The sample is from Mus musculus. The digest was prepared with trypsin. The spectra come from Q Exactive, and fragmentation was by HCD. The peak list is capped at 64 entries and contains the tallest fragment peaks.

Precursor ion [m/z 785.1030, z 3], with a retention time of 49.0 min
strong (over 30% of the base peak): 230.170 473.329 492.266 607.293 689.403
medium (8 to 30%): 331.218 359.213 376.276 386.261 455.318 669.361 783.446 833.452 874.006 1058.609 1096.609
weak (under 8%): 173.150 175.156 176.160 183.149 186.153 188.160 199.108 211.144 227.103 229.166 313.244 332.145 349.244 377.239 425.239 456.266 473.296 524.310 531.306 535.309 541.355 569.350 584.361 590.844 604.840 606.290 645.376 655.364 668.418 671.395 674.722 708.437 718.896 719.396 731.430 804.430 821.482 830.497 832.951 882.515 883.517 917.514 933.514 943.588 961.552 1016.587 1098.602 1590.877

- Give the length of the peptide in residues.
  A total of 14 residues.

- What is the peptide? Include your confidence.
  [+229.1629]-FDDPK[+229.1629]FEVIDK[+229.1629]PQ[+0.9840]S
Confidence in the match: 0.95
Other possibilities: -

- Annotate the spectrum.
  cleaved tag	230.17
y3	332.15
a1	349.24
b1	377.24
b2	492.27
b5^2	531.31
K[+229.1629]PQ[+0.9840] internal	584.36
b6^2	604.84
b3	607.29
b7^2	669.36
y4-H2O	671.40
y4	689.40
b8^2	718.90
b8^2 M+1	719.40
PK[+229.1629]FE internal	731.43
y5	804.43
PK[+229.1629]FEV internal	830.50
b10^2	832.95
b10^2 M+1	833.45
y11^2	874.01
y6	917.51
PK[+229.1629]FEVI internal	943.59
y7	1016.59

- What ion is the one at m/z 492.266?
  The annotation at m/z 492.266 is b2, which stands for the first 2 residues (FD), charge 1+.

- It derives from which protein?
  ATP synthase peripheral stalk subunit F6, mitochondrial (Atp5pf, P97450), residues 95 to 108.